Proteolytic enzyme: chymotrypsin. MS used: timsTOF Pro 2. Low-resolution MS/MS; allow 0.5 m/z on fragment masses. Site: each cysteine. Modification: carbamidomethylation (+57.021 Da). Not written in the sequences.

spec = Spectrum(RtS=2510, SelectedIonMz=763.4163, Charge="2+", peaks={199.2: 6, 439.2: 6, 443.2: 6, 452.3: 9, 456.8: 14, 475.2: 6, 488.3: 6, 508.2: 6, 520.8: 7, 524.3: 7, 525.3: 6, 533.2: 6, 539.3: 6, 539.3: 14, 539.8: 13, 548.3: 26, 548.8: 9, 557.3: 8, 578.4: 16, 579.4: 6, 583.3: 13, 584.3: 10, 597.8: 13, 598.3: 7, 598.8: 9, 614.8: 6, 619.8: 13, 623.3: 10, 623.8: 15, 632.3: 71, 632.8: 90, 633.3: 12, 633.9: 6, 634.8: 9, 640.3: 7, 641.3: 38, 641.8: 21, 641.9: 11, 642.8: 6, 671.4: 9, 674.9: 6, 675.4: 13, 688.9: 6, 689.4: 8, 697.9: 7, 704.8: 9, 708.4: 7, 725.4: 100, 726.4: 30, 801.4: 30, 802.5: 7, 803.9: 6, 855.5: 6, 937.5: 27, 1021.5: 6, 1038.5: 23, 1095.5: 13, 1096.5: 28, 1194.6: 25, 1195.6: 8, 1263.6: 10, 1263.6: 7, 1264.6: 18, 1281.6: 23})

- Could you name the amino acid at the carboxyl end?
  L/I = leucine or isoleucine.

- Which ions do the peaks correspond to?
  199.2 = a2, 488.3 = y5, 548.3 = b10^2, 578.4 = b5, 579.4 = b5 13C, 597.8 = b11^2, 632.3 = b12-H2O^2, 641.3 = b12^2 or y12-H2O^2, 708.4 = b6-NH3, 725.4 = b6, 726.4 = b6 13C, 801.4 = y8, 802.5 = y8 13C, 937.5 = b8, 1021.5 = b9-NH3, 1038.5 = b9, 1095.5 = b10, 1194.6 = b11, 1195.6 = b11 13C, 1263.6 = b12-H2O, 1281.6 = b12

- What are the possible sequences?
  {"ILDHVFPDTGVSLL": "99%"}

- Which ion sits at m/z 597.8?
  m/z 597.8 is due to b11^2, that is, the first 11 residues (ILDHVFPDTGV), charge 2+.

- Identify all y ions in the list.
  y5 and y8.